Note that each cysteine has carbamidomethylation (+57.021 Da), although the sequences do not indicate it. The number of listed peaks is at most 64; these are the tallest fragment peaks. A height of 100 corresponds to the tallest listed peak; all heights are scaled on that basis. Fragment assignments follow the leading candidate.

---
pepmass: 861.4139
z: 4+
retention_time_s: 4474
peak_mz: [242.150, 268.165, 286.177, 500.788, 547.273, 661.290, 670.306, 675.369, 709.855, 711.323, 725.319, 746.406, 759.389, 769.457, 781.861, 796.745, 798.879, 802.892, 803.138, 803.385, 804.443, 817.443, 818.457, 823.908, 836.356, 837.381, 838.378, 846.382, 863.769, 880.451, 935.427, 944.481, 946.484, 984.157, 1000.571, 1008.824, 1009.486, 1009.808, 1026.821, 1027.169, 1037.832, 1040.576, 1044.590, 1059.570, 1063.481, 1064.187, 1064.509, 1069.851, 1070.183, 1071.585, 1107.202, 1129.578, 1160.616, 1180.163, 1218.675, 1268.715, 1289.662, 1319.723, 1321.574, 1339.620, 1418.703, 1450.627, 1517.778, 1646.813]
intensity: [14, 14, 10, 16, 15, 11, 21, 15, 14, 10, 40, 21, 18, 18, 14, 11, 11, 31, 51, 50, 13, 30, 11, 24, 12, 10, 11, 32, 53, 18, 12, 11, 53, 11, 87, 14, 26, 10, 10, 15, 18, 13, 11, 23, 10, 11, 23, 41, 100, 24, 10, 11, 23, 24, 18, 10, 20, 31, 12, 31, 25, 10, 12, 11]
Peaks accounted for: 1070.183 [y28+++], 946.484 [y9+], 803.138 [y28++++ isotope], 803.385 [y28++++ 2nd isotope], 802.892 [y28++++], 817.443 [y8+], 1418.703 [y13+], 823.908 [y15++], 1059.570 [y10+], 1160.616 [y11+], 746.406 [y7+], 1289.662 [y12+], 1037.832 [y27+++], 880.451 [y16++], 759.389 [y14++], 547.273 [y5+], 675.369 [y6+], 709.855 [y13++], 1008.824 [y26+++], 1517.778 [y14+], 944.481 [y17++], 1646.813 [y15+]
Candidates, best first: {"SFPSYYTSHVQEEQIEVEETIEAAKAEEAK": 0.99}
Elemental formula: C151H228N36O56; Precursor mass error: +4.8 ppm; Cleavages seen: 16 of 29; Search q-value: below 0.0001; Source protein: Neurofilament light polypeptide (NEFL, P07196); Protein positions: 438-467; Organism: Homo sapiens; Precursor neutral mass: 3441.626 Da; Order not fixed by the main ion series: S1-F2, Y5-E13, A26-K30

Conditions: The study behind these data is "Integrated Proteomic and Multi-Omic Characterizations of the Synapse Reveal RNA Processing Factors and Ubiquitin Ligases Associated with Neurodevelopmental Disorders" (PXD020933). The study covers Homo sapiens and Mus musculus. PSD fractionation (sucrose/Triton/deoxycholate) or antibody immunoprecipitation from cortex lysate; SDS-PAGE, gel slices trypsin-digested, peptides extracted, stage-tip desalting; nanoLC (EASY-nLC1200) on Q Exactive Plus Orbitrap. Conditions of this sample: strain: hiPSC-derived induced neurons; material: induced neurons; time: 3 weeks; extract: postsynaptic density fraction. Proteins were digested with trypsin. Ions fragmented via HCD.